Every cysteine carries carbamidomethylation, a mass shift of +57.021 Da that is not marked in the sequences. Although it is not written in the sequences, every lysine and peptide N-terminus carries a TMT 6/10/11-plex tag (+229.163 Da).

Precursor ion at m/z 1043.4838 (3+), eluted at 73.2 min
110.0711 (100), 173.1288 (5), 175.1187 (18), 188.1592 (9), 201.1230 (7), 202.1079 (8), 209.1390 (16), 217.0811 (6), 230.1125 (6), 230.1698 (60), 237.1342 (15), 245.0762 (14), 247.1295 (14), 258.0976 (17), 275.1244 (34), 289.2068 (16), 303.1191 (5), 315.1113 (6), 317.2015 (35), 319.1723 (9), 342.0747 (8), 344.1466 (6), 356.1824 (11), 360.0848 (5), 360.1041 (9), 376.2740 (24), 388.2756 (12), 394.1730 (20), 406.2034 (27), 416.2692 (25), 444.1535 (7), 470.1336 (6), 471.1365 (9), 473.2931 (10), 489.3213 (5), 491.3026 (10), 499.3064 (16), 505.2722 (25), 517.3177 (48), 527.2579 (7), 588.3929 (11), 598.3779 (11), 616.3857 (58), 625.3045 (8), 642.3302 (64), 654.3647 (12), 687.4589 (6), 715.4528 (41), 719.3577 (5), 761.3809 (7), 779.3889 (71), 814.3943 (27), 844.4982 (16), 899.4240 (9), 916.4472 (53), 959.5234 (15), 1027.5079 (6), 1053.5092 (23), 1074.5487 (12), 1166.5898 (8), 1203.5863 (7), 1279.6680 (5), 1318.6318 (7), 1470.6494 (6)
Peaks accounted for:
175.1187  y1
319.1723  y3
406.2034  y4
505.2722  y5
642.3302  y6
779.3889  y7
916.4472  y8
1053.5092  y9
527.2579  y9(2+)
1166.5898  y10
1279.6680  y11
317.2015  b1
416.2692  b2
517.3177  b3
616.3857  b4
715.4528  b5
844.4982  b6
959.5234  b7
1074.5487  b8
1203.5863  b9
625.3045  y6-NH3
761.3809  y7-H2O
899.4240  y8-NH3
499.3064  b3-H2O
598.3779  b4-H2O
289.2068  a1
388.2756  a2
489.3213  a3
588.3929  a4
687.4589  a5
173.1288  internal-VT-CO
201.1230  internal-VT
209.1390  internal-HV-CO
217.0811  internal-ED-CO
237.1342  internal-HV
245.0762  internal-ED
247.1295  internal-HH-CO
275.1244  internal-HH
344.1466  internal-VED
360.1041  internal-EDD
110.0711  imm. H
230.1698  intact tag
Match: SVTVVEDDEDEDGDDLLHHHHVSGSR, 99%
Elemental formula: C126[13C]4H199N38[15N]O51
Calculated mass: 3127.4282 Da
Precursor mass error: +0.4 ppm
Cleavages seen: 19 of 25
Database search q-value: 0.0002
From protein: Isoform C of Prelamin-A/C (LMNA, P02545-2)
Organism: Homo sapiens
Order not shown by the fragments: D10-D15, G24-S25

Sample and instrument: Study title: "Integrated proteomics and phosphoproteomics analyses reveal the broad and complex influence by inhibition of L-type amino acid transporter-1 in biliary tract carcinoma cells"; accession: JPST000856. The sample analysed here came from Homo sapiens. Conditions of this sample: strain: KKU-100; material: biliary tract cancer cells; extract: whole proteome. Digestion of the proteins employed trypsin. For these measurements the instrument was Q Exactive.